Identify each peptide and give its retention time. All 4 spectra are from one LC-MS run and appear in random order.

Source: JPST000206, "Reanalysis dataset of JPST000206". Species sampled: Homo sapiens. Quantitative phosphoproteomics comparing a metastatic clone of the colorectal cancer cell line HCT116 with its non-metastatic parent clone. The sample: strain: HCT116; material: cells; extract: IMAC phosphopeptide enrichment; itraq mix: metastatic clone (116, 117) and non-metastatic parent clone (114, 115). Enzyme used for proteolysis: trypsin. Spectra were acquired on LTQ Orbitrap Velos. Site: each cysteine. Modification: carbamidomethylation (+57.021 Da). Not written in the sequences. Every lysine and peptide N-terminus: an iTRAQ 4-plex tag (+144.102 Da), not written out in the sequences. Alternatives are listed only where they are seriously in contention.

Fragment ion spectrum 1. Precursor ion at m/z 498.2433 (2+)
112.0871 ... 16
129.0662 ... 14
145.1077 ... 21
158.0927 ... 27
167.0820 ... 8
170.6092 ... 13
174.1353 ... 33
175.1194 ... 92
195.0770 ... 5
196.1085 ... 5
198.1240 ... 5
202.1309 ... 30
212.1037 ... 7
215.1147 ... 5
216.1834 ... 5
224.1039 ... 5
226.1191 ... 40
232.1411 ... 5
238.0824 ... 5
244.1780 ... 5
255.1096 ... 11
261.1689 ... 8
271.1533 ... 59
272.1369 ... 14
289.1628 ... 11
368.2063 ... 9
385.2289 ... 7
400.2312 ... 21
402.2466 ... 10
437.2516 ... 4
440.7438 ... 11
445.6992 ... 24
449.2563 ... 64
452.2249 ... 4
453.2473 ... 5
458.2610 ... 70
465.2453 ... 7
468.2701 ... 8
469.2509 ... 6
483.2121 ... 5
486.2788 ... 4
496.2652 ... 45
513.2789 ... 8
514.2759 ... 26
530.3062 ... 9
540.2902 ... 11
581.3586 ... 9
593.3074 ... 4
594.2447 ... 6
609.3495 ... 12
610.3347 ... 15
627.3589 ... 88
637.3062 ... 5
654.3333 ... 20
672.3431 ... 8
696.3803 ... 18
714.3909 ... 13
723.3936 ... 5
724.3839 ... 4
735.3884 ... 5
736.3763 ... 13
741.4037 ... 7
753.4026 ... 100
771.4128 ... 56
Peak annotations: R-NH3 immonium at 112.0871 | cleaved tag at 145.1077 | y1-NH3 at 158.0927 | a1 at 174.1353 | y1 at 175.1194 | internal PQ-CO at 198.1240 | b1 at 202.1309 | internal PQ at 226.1191 | b2-H3PO4 at 271.1533 | y2-NH3 at 272.1369 | y2 at 289.1628 | b3-H3PO4 at 368.2063 | y3 at 402.2466 | precursor-H3PO4 2+ at 449.2563 | internal PQIN at 453.2473 | b4-H3PO4 at 496.2652 | y4-NH3 at 513.2789 | y4 at 530.3062 | b4 at 594.2447 | b5-H3PO4 at 609.3495 | y5-NH3 at 610.3347 | y5 at 627.3589 | y6-H3PO4 at 696.3803 | b6-H3PO4 at 723.3936
Best hit: GS(+79.97)PQINR
Assignment confidence: 0.99
Recorded at 7.8 min

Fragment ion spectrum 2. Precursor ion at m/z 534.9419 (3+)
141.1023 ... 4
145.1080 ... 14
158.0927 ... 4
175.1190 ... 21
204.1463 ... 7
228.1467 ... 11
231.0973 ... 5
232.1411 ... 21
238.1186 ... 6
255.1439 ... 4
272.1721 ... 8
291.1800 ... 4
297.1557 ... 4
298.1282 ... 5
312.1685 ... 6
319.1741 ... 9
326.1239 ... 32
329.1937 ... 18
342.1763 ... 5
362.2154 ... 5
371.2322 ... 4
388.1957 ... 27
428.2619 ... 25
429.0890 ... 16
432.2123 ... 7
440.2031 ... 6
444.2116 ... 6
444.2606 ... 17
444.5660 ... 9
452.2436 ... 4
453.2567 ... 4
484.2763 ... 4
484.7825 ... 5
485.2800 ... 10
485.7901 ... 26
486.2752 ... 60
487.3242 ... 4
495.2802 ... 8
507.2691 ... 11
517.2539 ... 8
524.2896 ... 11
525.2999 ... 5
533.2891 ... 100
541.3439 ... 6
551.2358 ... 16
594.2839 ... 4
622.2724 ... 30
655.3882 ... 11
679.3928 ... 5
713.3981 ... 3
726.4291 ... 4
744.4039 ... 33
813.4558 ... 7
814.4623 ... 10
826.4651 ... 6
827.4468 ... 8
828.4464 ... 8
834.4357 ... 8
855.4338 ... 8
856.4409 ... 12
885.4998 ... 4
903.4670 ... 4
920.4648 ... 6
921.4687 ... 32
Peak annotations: cleaved tag at 145.1080 | y1-NH3 at 158.0927 | y1 at 175.1190 | y2-NH3 at 255.1439 | y2 at 272.1721 | internal PQA at 297.1557 | a1 at 298.1282 | y3-NH3 at 312.1685 | b1 at 326.1239 | y3 at 329.1937 | y4 at 428.2619 | b3-H3PO4 at 453.2567 | y5 at 541.3439 | b3 at 551.2358 | a4 at 594.2839 | b4 at 622.2724 | y6 at 655.3882 | y7 at 726.4291 | y8 at 813.4558
Best hit: T(+79.97)PQAPASANLVGPR
Assignment confidence: 0.99
Recorded at 52.1 min

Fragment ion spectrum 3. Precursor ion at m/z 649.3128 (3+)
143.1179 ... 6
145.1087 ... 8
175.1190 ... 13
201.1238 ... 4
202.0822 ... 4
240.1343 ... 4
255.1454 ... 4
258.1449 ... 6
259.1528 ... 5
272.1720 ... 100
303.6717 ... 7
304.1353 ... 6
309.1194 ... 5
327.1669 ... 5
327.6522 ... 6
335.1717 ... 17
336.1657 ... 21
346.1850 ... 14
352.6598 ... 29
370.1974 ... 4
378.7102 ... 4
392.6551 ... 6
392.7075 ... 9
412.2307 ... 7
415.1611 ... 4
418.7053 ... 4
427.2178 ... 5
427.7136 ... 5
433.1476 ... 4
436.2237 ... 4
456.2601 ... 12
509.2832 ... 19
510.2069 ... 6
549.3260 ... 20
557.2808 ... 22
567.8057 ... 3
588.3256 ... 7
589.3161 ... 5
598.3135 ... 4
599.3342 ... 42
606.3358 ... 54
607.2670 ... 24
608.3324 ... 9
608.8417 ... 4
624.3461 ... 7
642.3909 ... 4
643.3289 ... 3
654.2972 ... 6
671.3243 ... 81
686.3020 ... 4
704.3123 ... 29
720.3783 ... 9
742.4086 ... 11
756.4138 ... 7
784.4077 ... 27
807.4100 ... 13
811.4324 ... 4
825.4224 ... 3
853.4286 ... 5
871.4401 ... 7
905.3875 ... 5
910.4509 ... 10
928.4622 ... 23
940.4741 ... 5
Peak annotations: cleaved tag at 145.1087 | y1 at 175.1190 | internal IS at 201.1238 | internal SN at 202.0822 | internal ISG-H2O at 240.1343 | y2-NH3 at 255.1454 | internal ISG at 258.1449 | b1 at 259.1528 | y2 at 272.1720 | y6-H3PO4 2+ at 303.6717 | y5 2+ at 304.1353 | b2 at 346.1850 | y6 2+ at 352.6598 | y4-H3PO4 at 412.2307 | internal PPGT(+79.97) at 433.1476 | y5-H3PO4 at 509.2832 | y4 at 510.2069 | b4 at 557.2808 | y12-H3PO4 2+ at 589.3161 | y6-H3PO4 at 606.3358 | y5 at 607.2670 | a5 at 643.3289 | b5-NH3 at 654.2972 | b5 at 671.3243 | y6-H2O at 686.3020 | y6 at 704.3123 | y7-H3PO4 at 720.3783 | a6 at 756.4138 | b6 at 784.4077 | y8-H3PO4 at 807.4100 | b7-H2O at 853.4286 | b7 at 871.4401 | y8 at 905.3875 | b8-H2O at 910.4509 | b8 at 928.4622
Best hit: NSPNNISGISNPPGT(+79.97)PR
Assignment confidence: 0.99
Recorded at 47.9 min

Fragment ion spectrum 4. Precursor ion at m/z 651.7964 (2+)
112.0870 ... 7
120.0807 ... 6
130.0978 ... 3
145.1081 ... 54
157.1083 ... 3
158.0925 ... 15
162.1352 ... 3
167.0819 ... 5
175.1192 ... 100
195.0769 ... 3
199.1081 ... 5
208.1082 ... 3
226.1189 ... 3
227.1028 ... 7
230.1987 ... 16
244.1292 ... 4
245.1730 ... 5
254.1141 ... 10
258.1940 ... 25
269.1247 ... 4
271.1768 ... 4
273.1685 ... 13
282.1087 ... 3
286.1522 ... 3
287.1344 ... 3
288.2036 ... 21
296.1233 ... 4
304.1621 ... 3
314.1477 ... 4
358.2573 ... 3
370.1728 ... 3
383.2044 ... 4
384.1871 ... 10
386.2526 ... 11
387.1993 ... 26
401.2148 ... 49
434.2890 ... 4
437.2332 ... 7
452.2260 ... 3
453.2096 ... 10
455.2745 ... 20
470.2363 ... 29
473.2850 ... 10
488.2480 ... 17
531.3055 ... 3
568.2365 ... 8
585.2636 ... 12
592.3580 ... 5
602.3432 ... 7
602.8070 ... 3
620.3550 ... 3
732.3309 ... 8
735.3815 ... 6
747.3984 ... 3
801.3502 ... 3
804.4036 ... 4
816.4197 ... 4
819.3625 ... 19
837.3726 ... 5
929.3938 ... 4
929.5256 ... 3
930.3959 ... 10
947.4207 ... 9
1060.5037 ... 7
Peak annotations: R-NH3 immonium at 112.0870 | F immonium at 120.0807 | cleaved tag at 145.1081 | y1-H2O at 157.1083 | y1-NH3 at 158.0925 | y1 at 175.1192 | internal PE-CO at 199.1081 | internal PE at 227.1028 | a1 at 230.1987 | b1 at 258.1940 | y2-H2O at 286.1522 | y2-NH3 at 287.1344 | y2 at 304.1621 | a2 at 358.2573 | y3-H2O at 383.2044 | y3-NH3 at 384.1871 | b2 at 386.2526 | y3 at 401.2148 | b3-H2O at 455.2745 | y4-H3PO4 at 470.2363 | b3 at 473.2850 | y5-H3PO4 at 585.2636 | a4 at 592.3580 | b4-H2O at 602.3432 | precursor-H3PO4 2+ at 602.8070 | b4 at 620.3550 | y6-H3PO4 at 732.3309 | b5 at 735.3815 | b6-H3PO4 at 804.4036 | y7-H3PO4 at 819.3625 | y8-H3PO4 at 947.4207
Best hit: LQSFDS(+79.97)PER
Assignment confidence: 0.99
Recorded at 51.2 min